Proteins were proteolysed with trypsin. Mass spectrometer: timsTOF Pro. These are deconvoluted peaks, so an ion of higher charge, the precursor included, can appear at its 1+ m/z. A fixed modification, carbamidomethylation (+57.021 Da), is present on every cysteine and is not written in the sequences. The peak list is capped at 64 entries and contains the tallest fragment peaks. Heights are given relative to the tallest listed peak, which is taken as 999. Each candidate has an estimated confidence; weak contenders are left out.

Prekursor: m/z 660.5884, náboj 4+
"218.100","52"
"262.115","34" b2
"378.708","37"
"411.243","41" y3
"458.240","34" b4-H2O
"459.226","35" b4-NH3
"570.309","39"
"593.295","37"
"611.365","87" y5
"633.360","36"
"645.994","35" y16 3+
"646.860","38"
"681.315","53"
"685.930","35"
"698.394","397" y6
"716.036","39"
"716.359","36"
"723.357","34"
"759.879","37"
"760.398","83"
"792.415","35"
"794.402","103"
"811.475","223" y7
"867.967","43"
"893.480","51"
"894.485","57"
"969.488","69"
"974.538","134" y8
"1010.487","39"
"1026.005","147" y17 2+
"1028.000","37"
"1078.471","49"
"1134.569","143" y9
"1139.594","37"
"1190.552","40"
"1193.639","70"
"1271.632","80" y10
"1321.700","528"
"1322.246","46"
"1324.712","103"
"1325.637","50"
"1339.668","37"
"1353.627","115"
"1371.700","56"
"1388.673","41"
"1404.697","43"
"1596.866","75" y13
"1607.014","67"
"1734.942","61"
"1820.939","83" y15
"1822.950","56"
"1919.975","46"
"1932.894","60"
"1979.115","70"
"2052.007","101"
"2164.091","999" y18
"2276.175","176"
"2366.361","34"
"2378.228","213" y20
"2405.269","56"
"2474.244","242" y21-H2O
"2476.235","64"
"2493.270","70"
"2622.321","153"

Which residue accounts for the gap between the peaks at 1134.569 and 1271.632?
Gap of 137.063 observed, consistent with residue mass 137.059 for histidine (H).

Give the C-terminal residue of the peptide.
Arginine, symbol R.

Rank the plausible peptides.
1. FNTILDDSHLLVHCYLSSLVHR (99%)

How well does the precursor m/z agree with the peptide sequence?
Theoretical m/z = 660.5904, thus error = -3.1 ppm.

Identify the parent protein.
RNA helicase aquarius (Aqr, Q8CFQ3), residues 270 to 291.

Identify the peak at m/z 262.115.
The annotation at m/z 262.115 is b2, which stands for the first 2 residues (FN), charge 1+.